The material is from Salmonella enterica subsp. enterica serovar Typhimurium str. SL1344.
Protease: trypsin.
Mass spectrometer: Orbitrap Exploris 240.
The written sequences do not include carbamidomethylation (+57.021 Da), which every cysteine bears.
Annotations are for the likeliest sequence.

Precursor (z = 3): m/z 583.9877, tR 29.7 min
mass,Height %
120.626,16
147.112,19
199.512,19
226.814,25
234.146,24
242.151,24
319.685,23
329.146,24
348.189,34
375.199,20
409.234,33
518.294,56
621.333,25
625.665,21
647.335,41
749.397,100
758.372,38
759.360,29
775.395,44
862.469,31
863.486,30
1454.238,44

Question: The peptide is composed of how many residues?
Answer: Residue count: 15.

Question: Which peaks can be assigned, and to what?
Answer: 147.11 -> y1, 234.15 -> y2, 242.15 -> internal QL, 329.15 -> internal QEA, 348.19 -> y3, 375.20 -> b6(2+), 518.29 -> y5, 621.33 -> b5, 647.34 -> y6, 749.40 -> b6, 758.37 -> y7-17, 775.40 -> y7, 862.47 -> b7

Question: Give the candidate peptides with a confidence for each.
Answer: {"LEHQLQLLQEAVNSK": "99%"}

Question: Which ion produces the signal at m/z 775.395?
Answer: The annotation at m/z 775.395 is y7, which stands for the last 7 residues (QEAVNSK), charge 1+.

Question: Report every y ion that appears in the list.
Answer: y1, y2, y3, y5, y6 and y7.